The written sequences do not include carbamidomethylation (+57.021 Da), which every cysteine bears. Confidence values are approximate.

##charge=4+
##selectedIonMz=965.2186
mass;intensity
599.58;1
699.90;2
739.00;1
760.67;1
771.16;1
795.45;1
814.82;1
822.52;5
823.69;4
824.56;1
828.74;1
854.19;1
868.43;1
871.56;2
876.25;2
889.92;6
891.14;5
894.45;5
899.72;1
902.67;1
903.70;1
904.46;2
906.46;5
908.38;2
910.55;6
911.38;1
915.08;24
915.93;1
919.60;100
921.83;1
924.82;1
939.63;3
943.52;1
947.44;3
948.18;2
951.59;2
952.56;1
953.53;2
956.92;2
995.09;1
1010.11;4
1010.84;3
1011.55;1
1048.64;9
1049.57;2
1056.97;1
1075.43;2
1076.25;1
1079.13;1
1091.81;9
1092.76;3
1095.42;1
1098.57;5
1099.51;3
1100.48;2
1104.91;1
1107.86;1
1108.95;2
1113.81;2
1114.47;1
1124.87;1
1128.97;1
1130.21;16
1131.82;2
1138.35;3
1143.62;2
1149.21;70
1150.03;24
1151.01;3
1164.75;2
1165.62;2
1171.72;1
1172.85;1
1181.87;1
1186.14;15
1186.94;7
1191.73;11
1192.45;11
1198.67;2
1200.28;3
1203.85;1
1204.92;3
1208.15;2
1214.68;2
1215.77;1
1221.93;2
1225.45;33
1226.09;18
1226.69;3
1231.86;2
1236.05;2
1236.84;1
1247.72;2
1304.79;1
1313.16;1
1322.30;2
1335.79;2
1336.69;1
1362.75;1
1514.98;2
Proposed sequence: AITQGDEDMQVAEAGQPFKESLDLSVFEPDHINVK
Certainty: 98%
Molecular formula: C168H261N43O59S | Precursor mass error: -0.3 ppm | Matched intensity: 33% | Cleavages seen: 10 of 34 | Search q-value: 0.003
Assigned peaks: 822.52 [y7], 951.59 [y8], 952.56 [y8 13C], 1048.64 [y28+++], 1091.81 [y29+++], 1098.57 [y9], 1099.51 [y9 13C], 1130.21 [y30+++], 1149.21 [y31+++], 1191.73 [y32+++ or y21-NH3++], 1200.28 [y21++], 1225.45 [y33+++], 1335.79 [y24++]

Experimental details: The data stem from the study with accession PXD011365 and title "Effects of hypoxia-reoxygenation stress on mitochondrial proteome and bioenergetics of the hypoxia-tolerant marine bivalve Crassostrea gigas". The analysed material came from Magallana gigas. Sample details: material: gill mitochondria; extract: phosphoprotein-enriched mitochondrial proteins. Digestion was done with trypsin. Fragment m/z values are accurate only to about 0.5.